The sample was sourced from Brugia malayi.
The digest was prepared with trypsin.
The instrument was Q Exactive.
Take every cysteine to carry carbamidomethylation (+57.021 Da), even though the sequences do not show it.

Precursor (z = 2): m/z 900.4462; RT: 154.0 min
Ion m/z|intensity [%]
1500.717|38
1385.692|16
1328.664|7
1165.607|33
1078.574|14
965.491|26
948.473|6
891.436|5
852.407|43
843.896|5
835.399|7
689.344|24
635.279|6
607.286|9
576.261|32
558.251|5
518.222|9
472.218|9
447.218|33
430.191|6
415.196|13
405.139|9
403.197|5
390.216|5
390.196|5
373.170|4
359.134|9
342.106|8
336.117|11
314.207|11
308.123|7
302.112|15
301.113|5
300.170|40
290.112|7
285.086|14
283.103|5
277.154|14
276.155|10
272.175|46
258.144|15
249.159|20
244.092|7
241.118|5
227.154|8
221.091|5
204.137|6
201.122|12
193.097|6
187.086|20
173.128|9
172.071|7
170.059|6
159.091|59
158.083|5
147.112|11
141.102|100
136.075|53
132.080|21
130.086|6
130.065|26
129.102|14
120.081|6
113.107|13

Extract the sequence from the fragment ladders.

The precursor's neutral mass is 1798.878 Da, given m/z 900.4462 and charge 2+.

y ions read from the C-terminal end; the starting point is water plus a proton (19.018):
y1 147.112: +128.094 = K
y2 276.155: +129.043 = E
y3 390.196: +114.041 = N
y4 447.218: +57.022 = G
y5 576.261: +129.043 = E
y6 689.344: +113.083 = L/I
y7 852.407: +163.063 = Y
y8 965.491: +113.084 = L/I
y9 1078.574: +113.083 = L/I
y10 1165.607: +87.033 = S
y11 1328.664: +163.057 = Y
y12 1385.692: +57.028 = G
y13 1500.717: +115.025 = D
Remaining mass between the last y ion and MH+: 299.17 = a gap, perhaps L/I + W

From the N-terminus, the b series, with one proton (1.007) as its origin:
b2 300.170: +299.163 = a gap, perhaps L/I + W
b3 415.196: +115.026 = D
b4 472.218: +57.022 = G
b5 635.279: +163.061 = Y
b7 835.399: +200.120 = a gap, perhaps L/I + S, or T + V
b8 948.473: +113.074 = L/I

These steps get as far as [gap 299.163]DGYSLLYLEGNEK, leaving the gaps open. L stands for leucine or isoleucine, which have the same mass.

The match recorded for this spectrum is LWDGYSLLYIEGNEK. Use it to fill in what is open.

299.163 Da is LW, whose residues add up to 299.163.
The peptide's calculated mass is 1798.878 Da.

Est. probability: 0.99
Peak identities:
* 147.112 = y1
* 276.155 = y2
* 390.196 = y3
* 447.218 = y4
* 576.261 = y5
* 689.344 = y6
* 852.407 = y7
* 965.491 = y8
* 1078.574 = y9
* 1165.607 = y10
* 1328.664 = y11
* 1385.692 = y12
* 1500.717 = y13
* 843.896 = y14++
* 300.170 = b2
* 415.196 = b3
* 472.218 = b4
* 635.279 = b5
* 835.399 = b7
* 948.473 = b8
* 129.102 = y1-H2O
* 130.086 = y1-NH3
* 258.144 = y2-H2O
* 373.170 = y3-NH3
* 430.191 = y4-NH3
* 558.251 = y5-H2O
* 272.175 = a2
* 607.286 = a5
* 891.436 = p-H2O++
* 172.071 = GN internal
* 173.128 = SL-CO internal
* 193.097 = GY-CO internal
* 201.122 = SL internal
* 221.091 = GY internal
* 244.092 = NE internal
* 249.159 = LY-CO internal
* 277.154 = LY internal
* 283.103 = EGN-H2O internal
* 290.112 = GYS-H2O internal
* 301.113 = EGN internal
* 302.112 = WD internal
* 308.123 = GYS internal
* 314.207 = SLL internal
* 336.117 = DGY internal
* 359.134 = WDG internal
* 136.075 = Y immonium
* 159.091 = W immonium